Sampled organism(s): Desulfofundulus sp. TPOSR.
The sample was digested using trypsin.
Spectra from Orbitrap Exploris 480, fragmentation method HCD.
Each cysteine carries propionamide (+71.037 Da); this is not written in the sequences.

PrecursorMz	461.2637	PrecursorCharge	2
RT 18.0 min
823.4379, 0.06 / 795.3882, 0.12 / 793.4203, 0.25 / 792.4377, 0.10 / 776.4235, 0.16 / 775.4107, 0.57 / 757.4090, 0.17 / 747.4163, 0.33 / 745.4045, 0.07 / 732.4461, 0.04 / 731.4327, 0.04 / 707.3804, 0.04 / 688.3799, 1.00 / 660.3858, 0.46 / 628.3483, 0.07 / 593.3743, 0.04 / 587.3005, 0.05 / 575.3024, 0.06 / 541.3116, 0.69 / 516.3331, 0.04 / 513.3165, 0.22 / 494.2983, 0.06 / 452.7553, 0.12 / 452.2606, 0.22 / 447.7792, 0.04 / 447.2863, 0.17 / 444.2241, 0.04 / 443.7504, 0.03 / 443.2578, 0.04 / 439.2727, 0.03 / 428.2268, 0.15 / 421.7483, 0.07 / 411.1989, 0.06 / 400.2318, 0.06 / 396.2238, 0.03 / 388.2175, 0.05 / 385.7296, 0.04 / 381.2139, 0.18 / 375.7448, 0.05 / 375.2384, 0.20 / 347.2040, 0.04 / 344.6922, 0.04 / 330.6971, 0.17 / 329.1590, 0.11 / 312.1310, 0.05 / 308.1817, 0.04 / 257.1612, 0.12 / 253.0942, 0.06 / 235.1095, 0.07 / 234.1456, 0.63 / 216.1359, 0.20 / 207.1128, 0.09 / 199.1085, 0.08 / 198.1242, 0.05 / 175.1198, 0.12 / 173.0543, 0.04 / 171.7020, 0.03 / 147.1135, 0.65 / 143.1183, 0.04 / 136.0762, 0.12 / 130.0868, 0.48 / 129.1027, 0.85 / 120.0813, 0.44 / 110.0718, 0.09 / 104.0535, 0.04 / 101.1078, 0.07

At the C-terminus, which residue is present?
Residue: lysine (K).

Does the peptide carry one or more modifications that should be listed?
No, nothing to report.

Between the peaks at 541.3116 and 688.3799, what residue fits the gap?
The residue mass of phenylalanine (F) is 147.0684, which matches the gap of 147.0683.

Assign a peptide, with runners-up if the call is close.
GDRVLFSK
Certainty: near certain, 99%

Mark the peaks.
[(147.1135, "y1"), (234.1456, "y2"), (381.2139, "y3"), (494.2983, "y4"), (375.2384, "y6 2+"), (173.0543, "b2"), (329.1590, "b3"), (428.2268, "b4"), (541.3116, "b5"), (688.3799, "b6"), (344.6922, "b6 2+"), (775.4107, "b7"), (129.1027, "y1-H2O"), (130.0868, "y1-NH3"), (216.1359, "y2-H2O"), (732.4461, "y6-NH3"), (312.1310, "b3-NH3"), (411.1989, "b4-NH3"), (757.4090, "b7-H2O"), (400.2318, "a4"), (513.3165, "a5"), (660.3858, "a6"), (747.4163, "a7"), (452.2606, "p-H2O 2+"), (207.1128, "internal FS-CO"), (235.1095, "internal FS"), (516.3331, "internal RVLF"), (101.1078, "immonium K"), (120.0813, "immonium F")]

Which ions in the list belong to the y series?
y1, y2, y3, y4 and y6.

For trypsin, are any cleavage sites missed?
1; cleavage was missed after R3.

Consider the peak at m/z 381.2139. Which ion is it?
It is y3 at m/z 381.2139: the last 3 residues (FSK), charge 1+.